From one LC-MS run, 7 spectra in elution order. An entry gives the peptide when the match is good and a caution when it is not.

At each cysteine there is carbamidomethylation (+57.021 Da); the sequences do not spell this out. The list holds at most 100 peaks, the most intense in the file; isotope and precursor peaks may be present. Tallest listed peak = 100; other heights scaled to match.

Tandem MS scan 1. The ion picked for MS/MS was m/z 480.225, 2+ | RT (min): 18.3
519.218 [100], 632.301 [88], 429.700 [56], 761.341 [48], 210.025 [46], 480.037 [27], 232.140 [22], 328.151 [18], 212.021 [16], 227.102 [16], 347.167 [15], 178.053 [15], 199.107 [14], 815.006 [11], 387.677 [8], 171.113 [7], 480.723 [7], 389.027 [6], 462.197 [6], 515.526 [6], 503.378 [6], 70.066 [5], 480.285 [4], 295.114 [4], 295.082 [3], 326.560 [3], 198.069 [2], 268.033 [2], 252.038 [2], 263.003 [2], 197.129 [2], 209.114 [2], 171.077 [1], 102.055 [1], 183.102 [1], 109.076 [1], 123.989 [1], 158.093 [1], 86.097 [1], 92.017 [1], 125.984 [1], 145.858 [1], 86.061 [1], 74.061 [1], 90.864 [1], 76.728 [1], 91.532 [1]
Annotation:
- y2 +GR, 232.140
- y3 +D, 347.167
- y4 +D, 462.197
- y5 +G, 519.218
- y6 +I, 632.301
- y7 +E, 761.341
- y8(2+) +P, 429.700
- b2 +TP, 199.107
- b3 +E, 328.151
- y1-NH3, 158.093
- a1, 74.061
- a2, 171.113
- internal PE, 227.102
- imm(P), 70.066
- imm(L/I), 86.097
- imm(E), 102.055
Rank 1: TPEIGDDGR
Probability correct: 99%

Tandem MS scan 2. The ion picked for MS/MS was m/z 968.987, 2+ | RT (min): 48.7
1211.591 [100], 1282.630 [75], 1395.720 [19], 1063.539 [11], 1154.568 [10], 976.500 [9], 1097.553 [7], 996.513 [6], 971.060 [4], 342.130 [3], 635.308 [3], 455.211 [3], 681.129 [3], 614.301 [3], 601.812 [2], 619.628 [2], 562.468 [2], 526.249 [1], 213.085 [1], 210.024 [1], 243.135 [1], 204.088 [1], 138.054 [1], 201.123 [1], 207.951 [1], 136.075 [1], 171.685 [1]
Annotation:
- y6, 635.308
- y9 +FTL, 996.513
- y10 +T, 1097.553
- y11 +G, 1154.568
- y12 +G, 1211.591
- y13 +A, 1282.630
- y14 +L, 1395.720
- b2 +LS, 201.123
- internal PD, 213.085
- internal EL, 243.135
- internal PDE, 342.130
- internal PDEL, 455.211
- internal PDELA, 526.249
Rank 1: LSPDELAGGTFTLTNTGSR
Probability correct: 90%

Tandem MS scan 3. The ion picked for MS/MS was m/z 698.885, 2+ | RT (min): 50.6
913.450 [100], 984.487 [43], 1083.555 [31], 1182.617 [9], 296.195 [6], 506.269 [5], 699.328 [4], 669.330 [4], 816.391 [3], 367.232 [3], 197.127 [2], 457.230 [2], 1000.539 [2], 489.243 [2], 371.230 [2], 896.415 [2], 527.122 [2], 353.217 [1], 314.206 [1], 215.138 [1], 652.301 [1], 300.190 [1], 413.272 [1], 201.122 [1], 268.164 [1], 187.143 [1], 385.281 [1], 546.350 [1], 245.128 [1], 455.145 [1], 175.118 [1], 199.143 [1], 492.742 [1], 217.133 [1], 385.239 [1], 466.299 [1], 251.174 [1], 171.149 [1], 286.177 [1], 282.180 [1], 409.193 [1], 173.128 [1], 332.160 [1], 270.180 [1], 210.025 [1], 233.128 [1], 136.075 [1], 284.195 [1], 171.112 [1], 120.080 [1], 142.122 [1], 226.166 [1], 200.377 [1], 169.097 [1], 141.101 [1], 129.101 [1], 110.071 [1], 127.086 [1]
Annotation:
- y1 +R, 175.118
- y4 +PYA, 506.269
- y5 +Y, 669.330
- y6 +F, 816.391
- y7 +P, 913.450
- y7(2+), 457.230
- y8 +A, 984.487
- y9 +V, 1083.555
- y10 +V, 1182.617
- b2 +IT, 215.138
- b3 +V, 314.206
- b4 +V, 413.272
- y4-NH3, 489.243
- y5-NH3, 652.301
- b2-H2O, 197.127
- b3-H2O, 296.195
- b5-H2O, 466.299
- a2, 187.143
- a4, 385.281
- internal AP-CO, 141.101
- internal AP, 169.097
- internal VA, 171.112
- internal VV-CO, 171.149
- internal TV-CO, 173.128
- internal VV, 199.143
- internal TV, 201.122
- internal PF-CO, 217.133
- internal PF, 245.128
- internal VAP, 268.164
- internal VVA, 270.180
- internal TVV-H2O, 282.180
- internal TVV, 300.190
- internal PYA, 332.160
- internal VVAP, 367.232
- internal TVVA, 371.230
- imm(F), 120.080
- imm(Y), 136.075
Rank 1: ITVVAPFYPYAR
Probability correct: 99%

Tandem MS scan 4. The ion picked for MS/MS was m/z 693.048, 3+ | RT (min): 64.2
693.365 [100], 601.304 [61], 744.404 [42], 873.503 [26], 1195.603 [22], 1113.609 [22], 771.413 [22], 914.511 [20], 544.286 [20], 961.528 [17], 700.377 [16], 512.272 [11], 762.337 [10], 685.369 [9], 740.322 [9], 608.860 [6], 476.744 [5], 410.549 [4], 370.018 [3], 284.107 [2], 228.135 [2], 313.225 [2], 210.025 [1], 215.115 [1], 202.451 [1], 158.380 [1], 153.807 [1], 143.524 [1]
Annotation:
- y6, 544.286
- y7 +G, 601.304
- y8 +V, 700.377
- y9 +A, 771.413
- b3 +AGV, 228.135
- y2-NH3, 215.115
Rank 1: AGVIEPEDIVAVLAVGPSGAGR
Probability correct: 60%

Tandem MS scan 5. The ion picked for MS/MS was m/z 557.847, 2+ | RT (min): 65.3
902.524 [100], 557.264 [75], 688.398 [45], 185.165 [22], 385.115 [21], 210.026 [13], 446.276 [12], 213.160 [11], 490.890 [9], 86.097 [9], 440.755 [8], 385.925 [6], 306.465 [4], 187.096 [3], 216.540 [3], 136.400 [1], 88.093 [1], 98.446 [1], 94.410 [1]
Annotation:
- y3 +WLK, 446.276
- y5 +LE, 688.398
- y7 +TL, 902.524
- b2 +LV, 213.160
- a2, 185.165
- imm(L/I), 86.097
Rank 1: LVTLLEWLK
Probability correct: 90%

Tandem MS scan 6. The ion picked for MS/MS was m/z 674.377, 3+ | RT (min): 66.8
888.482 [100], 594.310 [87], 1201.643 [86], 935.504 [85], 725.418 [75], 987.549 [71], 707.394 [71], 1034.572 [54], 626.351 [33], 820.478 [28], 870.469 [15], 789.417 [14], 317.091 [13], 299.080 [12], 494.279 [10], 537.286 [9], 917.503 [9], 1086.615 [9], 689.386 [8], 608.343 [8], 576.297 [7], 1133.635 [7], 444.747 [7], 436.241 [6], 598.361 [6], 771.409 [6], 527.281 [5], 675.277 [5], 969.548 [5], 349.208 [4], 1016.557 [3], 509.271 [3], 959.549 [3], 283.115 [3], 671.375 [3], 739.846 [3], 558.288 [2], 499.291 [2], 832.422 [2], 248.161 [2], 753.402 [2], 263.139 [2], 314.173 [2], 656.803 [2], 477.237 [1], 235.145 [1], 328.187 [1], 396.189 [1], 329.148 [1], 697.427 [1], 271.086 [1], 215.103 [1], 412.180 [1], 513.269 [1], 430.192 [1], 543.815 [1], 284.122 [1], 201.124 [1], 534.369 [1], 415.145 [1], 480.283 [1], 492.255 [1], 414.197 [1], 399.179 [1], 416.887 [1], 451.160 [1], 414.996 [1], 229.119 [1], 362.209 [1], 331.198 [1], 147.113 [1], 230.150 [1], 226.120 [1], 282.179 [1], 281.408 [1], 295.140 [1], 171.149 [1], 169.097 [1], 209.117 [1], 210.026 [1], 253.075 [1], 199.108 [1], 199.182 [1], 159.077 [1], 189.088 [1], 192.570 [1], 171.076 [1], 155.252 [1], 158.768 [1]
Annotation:
- y1 +K, 147.113
- y2 +T, 248.161
- y3 +T, 349.208
- y4 +S, 436.241
- y5 +T, 537.286
- y6 +G, 594.310
- y7 +L, 707.394
- y8 +I, 820.478
- y9 +D, 935.504
- y10 +V, 1034.572
- y11 +V, 1133.635
- b6, 513.269
- b7 +L, 626.351
- b8 +V, 725.418
- b9 +Y, 888.482
- b10 +V, 987.549
- b11 +V, 1086.615
- b12 +D, 1201.643
- y2-H2O, 230.150
- y3-H2O, 331.198
- y6-H2O, 576.297
- y7-H2O, 689.386
- y9-H2O, 917.503
- y10-H2O, 1016.557
- b7-H2O, 608.343
- b9-H2O, 870.469
- b10-H2O, 969.548
- a8, 697.427
- internal GT, 159.077
- internal PA, 169.097
- internal ST-H2O, 171.076
- internal ST, 189.088
- internal DI-CO, 201.124
- internal VD, 215.103
- internal PAG, 226.120
- internal DI, 229.119
- internal VY-CO, 235.145
- internal VY, 263.139
- internal VVD, 314.173
- internal VDI, 328.187
- internal VYV, 362.209
- internal PAGST, 414.197
- internal YVVD, 477.237
- internal PAGSTL, 527.281
Rank 1: VPAGSTLVYVVDILGTSTTK
Probability correct: 99%

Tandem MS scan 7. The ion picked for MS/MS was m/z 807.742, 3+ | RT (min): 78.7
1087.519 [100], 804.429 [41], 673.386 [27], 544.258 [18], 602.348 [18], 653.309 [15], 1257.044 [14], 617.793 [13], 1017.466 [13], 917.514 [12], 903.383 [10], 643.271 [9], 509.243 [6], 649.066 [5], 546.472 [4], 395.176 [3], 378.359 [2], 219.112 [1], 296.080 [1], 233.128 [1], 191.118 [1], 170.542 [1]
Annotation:
- y6, 602.348
- y7 +A, 673.386
- y8 +M, 804.429
- y9 +L, 917.514
- b7, 643.271
- b9 +PY, 903.383
- b11 +LA, 1087.519
- internal AF-CO, 191.118
- internal AF, 219.112
Rank 1: APDASSNPYLAFAAQLMAGIDGIK
Probability correct: 90%

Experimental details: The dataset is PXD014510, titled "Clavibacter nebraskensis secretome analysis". Sample species: Clavibacter nebraskensis NCPPB 2581. Secretomes of a highly aggressive and a weakly aggressive Clavibacter nebraskensis strain were compared after growth in host (corn) and non-host (tomato) xylem sap. The design crosses two strains with two xylem sap media, with biological replicates, analysed by bottom-up proteomics. Sample details: material: bacterial secretome; strain: DOAB232 (weakly aggressive); medium: tomato xylem sap (non-host). Protease used: trypsin. The instrument was Q Exactive.